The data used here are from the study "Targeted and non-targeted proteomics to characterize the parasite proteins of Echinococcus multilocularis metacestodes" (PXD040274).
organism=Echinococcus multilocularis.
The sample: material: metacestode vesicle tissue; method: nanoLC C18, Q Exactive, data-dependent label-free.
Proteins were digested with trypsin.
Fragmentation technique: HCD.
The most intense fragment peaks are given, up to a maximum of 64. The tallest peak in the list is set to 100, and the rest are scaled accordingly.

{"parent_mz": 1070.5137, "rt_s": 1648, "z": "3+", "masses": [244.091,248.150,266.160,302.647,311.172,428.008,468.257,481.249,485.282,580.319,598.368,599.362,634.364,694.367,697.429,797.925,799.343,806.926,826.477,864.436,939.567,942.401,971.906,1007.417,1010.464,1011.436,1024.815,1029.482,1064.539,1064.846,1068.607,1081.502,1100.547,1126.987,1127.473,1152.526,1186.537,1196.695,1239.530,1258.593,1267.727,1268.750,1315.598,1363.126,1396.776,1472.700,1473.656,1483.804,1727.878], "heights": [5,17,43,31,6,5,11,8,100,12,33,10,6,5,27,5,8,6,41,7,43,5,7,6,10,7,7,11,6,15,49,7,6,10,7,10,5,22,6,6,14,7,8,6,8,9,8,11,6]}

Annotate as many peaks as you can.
{"244.091": "QD internal", "248.150": "b2-H2O", "266.160": "b2", "311.172": "PNV internal", "468.257": "y4-NH3", "481.249": "b4", "485.282": "y4", "580.319": "b5", "598.368": "y5", "634.364": "y11++", "694.367": "b6", "697.429": "y6", "797.925": "y14-H2O++", "799.343": "b16++", "806.926": "y14++", "826.477": "y7", "864.436": "y15++", "939.567": "y8", "971.906": "b19++", "1007.417": "b20++", "1010.464": "b10", "1064.846": "p-NH3+++", "1068.607": "y9", "1081.502": "b11", "1100.547": "y20++", "1126.987": "b22-H2O++", "1127.473": "b22-NH3++", "1152.526": "b12", "1196.695": "y10", "1258.593": "y24++", "1267.727": "y11", "1315.598": "y25++", "1363.126": "b26++", "1396.776": "y12", "1472.700": "y28++", "1483.804": "y13", "1727.878": "y15"}

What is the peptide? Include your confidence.
HKSQVNGSGDAASQDDESEAKELEVIPNVR (prob. 0.99)

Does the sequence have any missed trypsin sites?
missed=2; after K2 and K21.

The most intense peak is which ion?
m/z 485.282 corresponds to y4, i.e. the last 4 residues (PNVR), charge 1+.

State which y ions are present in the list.
y4, y5, y6, y7, y8, y9, y10, y11, y12, y13, y14, y15, y20, y24, y25 and y28.